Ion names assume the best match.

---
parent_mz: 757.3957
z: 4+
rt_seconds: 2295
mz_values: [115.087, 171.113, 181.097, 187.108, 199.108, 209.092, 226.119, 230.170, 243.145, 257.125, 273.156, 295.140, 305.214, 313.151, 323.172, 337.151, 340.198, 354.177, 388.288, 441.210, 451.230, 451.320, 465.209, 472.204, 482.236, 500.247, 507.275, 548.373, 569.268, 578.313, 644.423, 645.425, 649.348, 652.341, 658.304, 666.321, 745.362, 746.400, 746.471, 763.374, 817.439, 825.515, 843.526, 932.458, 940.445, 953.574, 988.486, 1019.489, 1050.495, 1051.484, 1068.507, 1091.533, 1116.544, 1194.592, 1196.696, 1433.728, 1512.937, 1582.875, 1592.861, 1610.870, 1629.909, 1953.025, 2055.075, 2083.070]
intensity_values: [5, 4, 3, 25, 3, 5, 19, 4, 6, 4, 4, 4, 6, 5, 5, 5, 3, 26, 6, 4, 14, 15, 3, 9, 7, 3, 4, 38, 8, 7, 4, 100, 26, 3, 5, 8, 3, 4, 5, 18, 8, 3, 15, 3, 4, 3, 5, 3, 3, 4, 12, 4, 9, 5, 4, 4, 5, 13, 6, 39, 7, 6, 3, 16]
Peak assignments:
m/z 171.113: internal-VA
m/z 181.097: internal-PT-H2O
m/z 199.108: internal-PT
m/z 226.119: internal-PQ
m/z 257.125: internal-QQ
m/z 295.140: internal-QSP-H2O
m/z 305.214: intact tag
m/z 313.151: internal-QSP
m/z 323.172: internal-QPP
m/z 354.177: b5-H2O
m/z 441.210: internal-QSPQ
m/z 451.230: internal-QQPP
m/z 451.320: y1
m/z 482.236: b6-H2O
m/z 500.247: b6
m/z 548.373: y2
m/z 569.268: b7-H2O
m/z 645.425: y3
m/z 666.321: b8-H2O
m/z 746.471: y4
m/z 825.515: y5-H2O
m/z 843.526: y5
m/z 940.445: b10
m/z 953.574: y6-H2O
m/z 1050.495: b11-H2O
m/z 1051.484: b11-NH3
m/z 1068.507: b11
m/z 1196.696: y8
Best match: GSGVAQSPQQQPPQQPSQPQQPTPPK[TMTpro] - fairly confident
Mods: a TMTpro tag on K26
Calculated mass: 3025.5542 Da
Matched intensity: 53%
Backbone bonds with an ion: 9 of 25
Source protein: Phosphofurin acidic cluster sorting protein 1 (Pacs1, O88588)
Location: 22-47
Stretches of unproven order: G1-Q6, S7-Q10, P12-Q18, P19-Q21

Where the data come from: The biological source of the sample is Rattus norvegicus. Hippocampus homogenized in 8 M urea/HEPES by sonication, reduced with TCEP, alkylated with iodoacetamide, trypsin digested; TMTpro labelled, fractionated, phosphopeptides enriched for phospho runs; analysed on Q Exactive HF. Digestion protease: trypsin. Note that the instrument was Q Exactive HF.